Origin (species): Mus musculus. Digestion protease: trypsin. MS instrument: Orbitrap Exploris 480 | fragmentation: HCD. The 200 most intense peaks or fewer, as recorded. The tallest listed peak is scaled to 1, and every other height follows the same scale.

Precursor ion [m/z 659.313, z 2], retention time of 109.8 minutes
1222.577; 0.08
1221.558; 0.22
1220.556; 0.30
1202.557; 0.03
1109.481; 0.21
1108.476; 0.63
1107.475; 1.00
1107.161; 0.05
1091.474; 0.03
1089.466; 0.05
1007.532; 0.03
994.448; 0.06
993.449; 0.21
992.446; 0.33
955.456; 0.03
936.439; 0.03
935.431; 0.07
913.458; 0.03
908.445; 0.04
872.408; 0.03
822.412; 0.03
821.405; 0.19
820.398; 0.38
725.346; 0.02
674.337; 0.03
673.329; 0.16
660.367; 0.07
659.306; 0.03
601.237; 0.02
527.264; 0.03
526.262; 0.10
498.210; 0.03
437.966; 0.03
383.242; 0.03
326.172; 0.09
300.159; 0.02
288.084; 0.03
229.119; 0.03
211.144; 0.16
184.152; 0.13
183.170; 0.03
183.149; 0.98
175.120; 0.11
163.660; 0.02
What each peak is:
1107.475: y9
183.149: a2
1108.476: y9+i
820.398: y6
992.446: y8
1220.556: y10
1221.558: y10+i
993.449: y8+i
1109.481: y9+2i
821.405: y6+i
211.144: b2
673.329: y5
184.152: a2+i
175.120: y1
526.262: y4
326.172: b3
935.431: y7
994.448: y8+2i
1089.466: y9-18
936.439: y7+i
822.412: y6+2i
288.084: internal DGD
674.337: y5+i
527.264: y4+i
659.306: precursor^2
1202.557: y10-18
229.119: internal ID
Best match: PIDGDFFSYTR, very likely, 90%
Bonds covered: 8 of 10
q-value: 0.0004
Taxon: Mus musculus
Precursor neutral mass: 1316.611 Da
Order taken from the database: S8-T10